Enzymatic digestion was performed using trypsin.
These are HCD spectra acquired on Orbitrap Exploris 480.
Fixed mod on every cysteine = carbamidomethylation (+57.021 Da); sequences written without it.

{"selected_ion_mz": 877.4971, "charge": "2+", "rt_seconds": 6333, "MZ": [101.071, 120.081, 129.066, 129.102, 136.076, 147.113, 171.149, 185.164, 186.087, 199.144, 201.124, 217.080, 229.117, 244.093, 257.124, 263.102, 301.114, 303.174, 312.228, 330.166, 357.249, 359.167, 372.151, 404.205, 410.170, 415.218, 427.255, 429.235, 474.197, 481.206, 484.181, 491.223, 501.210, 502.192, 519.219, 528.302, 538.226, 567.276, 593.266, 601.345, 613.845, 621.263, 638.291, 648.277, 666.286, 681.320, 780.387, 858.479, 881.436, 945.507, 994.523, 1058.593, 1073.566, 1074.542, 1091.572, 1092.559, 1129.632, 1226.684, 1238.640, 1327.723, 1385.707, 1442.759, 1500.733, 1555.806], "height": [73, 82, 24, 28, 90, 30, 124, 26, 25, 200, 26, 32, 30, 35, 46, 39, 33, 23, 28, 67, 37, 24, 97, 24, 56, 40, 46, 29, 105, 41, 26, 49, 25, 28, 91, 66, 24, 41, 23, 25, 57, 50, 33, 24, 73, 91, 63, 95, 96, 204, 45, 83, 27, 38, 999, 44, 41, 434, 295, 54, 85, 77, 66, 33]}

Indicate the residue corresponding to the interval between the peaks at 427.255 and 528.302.
The peaks are 101.047 apart, matching threonine (T) with residue mass 101.048.

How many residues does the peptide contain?
Residue count: 18.

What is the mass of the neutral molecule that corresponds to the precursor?
A neutral mass of 1752.980 Da follows from (m/z − 1.00728) × 2.

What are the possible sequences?
VVIDTPALSGSINLAGAR 99%

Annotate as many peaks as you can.
mz,ion
171.149,a_2
199.144,b_2
303.174,y_3
312.228,b_3
330.166,int. IDT
427.255,b_4
429.235,int. VIDT
528.302,b_5
601.345,y_6
613.845,y_13^2
858.479,y_9
945.507,y_10
1058.593,y_11
1129.632,y_12
1226.684,y_13
1327.723,y_14
1442.759,y_15